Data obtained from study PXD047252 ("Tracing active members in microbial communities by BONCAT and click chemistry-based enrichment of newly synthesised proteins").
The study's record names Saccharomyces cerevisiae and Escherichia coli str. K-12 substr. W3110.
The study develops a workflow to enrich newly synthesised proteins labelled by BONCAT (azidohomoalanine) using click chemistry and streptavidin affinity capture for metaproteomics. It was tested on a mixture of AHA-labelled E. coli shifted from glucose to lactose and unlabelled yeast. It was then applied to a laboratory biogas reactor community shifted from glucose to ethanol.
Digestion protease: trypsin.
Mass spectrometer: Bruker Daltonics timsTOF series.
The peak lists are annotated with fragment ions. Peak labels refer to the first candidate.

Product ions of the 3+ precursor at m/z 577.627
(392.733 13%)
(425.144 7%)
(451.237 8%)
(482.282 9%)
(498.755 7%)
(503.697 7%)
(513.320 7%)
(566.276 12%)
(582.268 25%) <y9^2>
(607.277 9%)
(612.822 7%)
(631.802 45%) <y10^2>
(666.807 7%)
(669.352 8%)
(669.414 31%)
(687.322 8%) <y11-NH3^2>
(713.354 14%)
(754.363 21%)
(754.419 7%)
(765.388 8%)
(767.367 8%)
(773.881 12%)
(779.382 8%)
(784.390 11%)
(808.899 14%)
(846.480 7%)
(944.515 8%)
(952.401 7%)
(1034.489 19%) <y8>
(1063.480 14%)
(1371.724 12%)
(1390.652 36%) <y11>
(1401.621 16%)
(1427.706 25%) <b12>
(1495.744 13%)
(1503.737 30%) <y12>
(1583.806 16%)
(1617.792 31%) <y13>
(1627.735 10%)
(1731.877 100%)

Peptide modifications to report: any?
No, none.

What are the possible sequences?
LNLQVEDETRTQER - confident, 99%

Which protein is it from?
HTH-type transcriptional regulator ArgP (argP, P0A8S3, Escherichia coli), residues 121 to 134.